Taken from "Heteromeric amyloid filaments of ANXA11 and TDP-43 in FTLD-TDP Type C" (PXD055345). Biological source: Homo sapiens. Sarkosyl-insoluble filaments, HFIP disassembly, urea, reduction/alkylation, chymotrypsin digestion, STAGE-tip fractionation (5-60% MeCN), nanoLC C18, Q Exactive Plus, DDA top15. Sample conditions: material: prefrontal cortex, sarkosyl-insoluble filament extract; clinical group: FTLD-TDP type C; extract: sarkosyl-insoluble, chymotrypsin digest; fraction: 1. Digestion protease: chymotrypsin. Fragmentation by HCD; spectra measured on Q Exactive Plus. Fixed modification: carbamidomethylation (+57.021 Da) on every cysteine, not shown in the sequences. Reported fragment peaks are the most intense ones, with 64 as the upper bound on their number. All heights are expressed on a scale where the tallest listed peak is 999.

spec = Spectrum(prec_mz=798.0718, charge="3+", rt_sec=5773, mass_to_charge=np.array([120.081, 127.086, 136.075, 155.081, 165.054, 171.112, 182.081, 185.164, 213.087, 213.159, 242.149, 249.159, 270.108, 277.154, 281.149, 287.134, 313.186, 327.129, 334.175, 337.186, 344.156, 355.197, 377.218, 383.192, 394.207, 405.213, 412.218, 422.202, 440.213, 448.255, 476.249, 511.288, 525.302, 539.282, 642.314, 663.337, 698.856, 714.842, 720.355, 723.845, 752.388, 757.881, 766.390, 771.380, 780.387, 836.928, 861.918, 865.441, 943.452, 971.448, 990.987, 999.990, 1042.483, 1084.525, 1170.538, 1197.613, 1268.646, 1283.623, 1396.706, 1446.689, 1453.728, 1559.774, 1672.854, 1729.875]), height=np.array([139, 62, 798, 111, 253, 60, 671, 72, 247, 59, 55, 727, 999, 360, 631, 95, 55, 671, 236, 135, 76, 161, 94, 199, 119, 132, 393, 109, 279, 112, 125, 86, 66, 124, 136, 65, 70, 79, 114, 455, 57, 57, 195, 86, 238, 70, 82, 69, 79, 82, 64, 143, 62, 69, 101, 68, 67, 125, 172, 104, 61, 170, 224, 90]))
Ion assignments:
internal GP-28 127.086
imm Y 136.075
internal GP 155.081
internal LG 171.112
y1 182.081
internal LV-28 185.164
internal PD 213.087
internal LV 213.159
internal LGA 242.149
a2 249.159
internal GPD 270.108
b2 277.154
y2 281.149
internal GAAS 287.134
internal LGAA 313.186
internal GPDG 327.129
b3 334.175
a4 377.218
internal IGPD 383.192
b4 405.213
a5 448.255
b5 476.249
y6 663.337
b15-18^2+ 714.842
y7 720.355
b15^2+ 723.845
b16-18^2+ 771.380
b16^2+ 780.387
b17^2+ 836.928
b18^2+ 865.441
b21-18^2+ 990.987
b21^2+ 999.990
b15 1446.689
y14-18 1453.728
b16 1559.774
b17 1672.854
b18 1729.875
Call: YLGAASGTTVSHVSDIIGPDGLVY (0.90)
Molecular formula: C107H166N26O36; Backbone bonds with an ion: 11 of 23; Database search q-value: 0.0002; Protein: RNA 2'-O-methyltransferase FBLL1 (FBLL1, A6NHQ2); Species: Homo sapiens; Measured neutral mass: 2391.194 Da; Order taken from the database: Y1-L2, S6-D15, P19-G21